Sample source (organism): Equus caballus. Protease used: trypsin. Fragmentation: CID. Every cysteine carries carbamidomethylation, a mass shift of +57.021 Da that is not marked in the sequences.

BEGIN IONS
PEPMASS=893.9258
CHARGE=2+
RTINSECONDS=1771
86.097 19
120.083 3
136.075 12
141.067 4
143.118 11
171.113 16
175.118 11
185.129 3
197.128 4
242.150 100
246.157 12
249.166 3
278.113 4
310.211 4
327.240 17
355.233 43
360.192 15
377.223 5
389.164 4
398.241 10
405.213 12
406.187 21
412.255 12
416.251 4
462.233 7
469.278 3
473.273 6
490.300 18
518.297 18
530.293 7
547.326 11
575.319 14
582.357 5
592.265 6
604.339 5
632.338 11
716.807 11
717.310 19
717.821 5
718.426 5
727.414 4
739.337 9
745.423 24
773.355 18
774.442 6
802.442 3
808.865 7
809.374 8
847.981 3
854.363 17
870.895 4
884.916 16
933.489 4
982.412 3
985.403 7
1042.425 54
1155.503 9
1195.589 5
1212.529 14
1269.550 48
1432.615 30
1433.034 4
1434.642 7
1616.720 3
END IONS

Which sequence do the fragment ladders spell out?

A neutral mass of 1785.837 Da follows from the precursor at m/z 893.9258 with charge 2+.

From the C-terminus, the y series, with water plus one proton (19.018) as its origin:
y1 175.118: +156.100 = R
y2 246.157: +71.039 = A
y3 406.187: +160.030 = C(+57.02)
y4 592.265: +186.078 = W
y5 739.337: +147.072 = F
y6 854.363: +115.026 = D
y7 985.403: +131.040 = M
y8 1042.425: +57.022 = G
y9 1155.503: +113.078 = L/I
y10 1212.529: +57.026 = G
y11 1269.550: +57.021 = G
y12 1432.615: +163.065 = Y
y14 1616.720: +184.105 = perhaps A + L/I (order unknown)
Last y ion to whole peptide (MH+): 170.12 = perhaps A + V, or G + L/I (order unknown)

The b ladder begins at 1.007 (a proton) and is read from the N-terminus:
b2 171.113: +170.106 = perhaps A + V, or G + L/I (order unknown)
b3 242.150: +71.037 = A
b4 355.233: +113.083 = L/I
b5 518.297: +163.064 = Y
b6 575.319: +57.022 = G
b7 632.338: +57.019 = G
b8 745.423: +113.085 = L/I
b9 802.442: +57.019 = G
b10 933.489: +131.047 = M
b12 1195.589: +262.100 = perhaps D + F, or M + M (order unknown)

Reading, N- to C-terminus: {170.106}ALYGGLGMDFWCAR (unresolved stretches are given as masses). L = Leu or Ile.

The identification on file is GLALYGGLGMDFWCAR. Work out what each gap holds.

GL accounts for the 170.106 gap (calc. 170.106).
Whole peptide: calculated 1785.833 Da, measured 1785.837.

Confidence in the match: 0.99
Annotation: 86.097 imm(L/I); 120.083 imm(F); 136.075 imm(Y); 143.118 a2; 171.113 b2; 175.118 y1; 185.129 internal LA; 242.150 b3; 246.157 y2; 278.113 internal YGG; 327.240 a4; 355.233 b4; 389.164 y3-NH3; 405.213 internal ALYG; 406.187 y3; 490.300 a5; 518.297 b5; 547.326 a6; 575.319 b6; 592.265 y4; 632.338 b7; 716.807 y12 2+; 727.414 b8-H2O; 739.337 y5; 745.423 b8; 773.355 y13 2+; 802.442 b9; 808.865 y14 2+; 854.363 y6; 884.916 precursor-H2O 2+; 933.489 b10; 985.403 y7; 1042.425 y8; 1155.503 y9; 1195.589 b12; 1212.529 y10; 1269.550 y11; 1432.615 y12; 1616.720 y14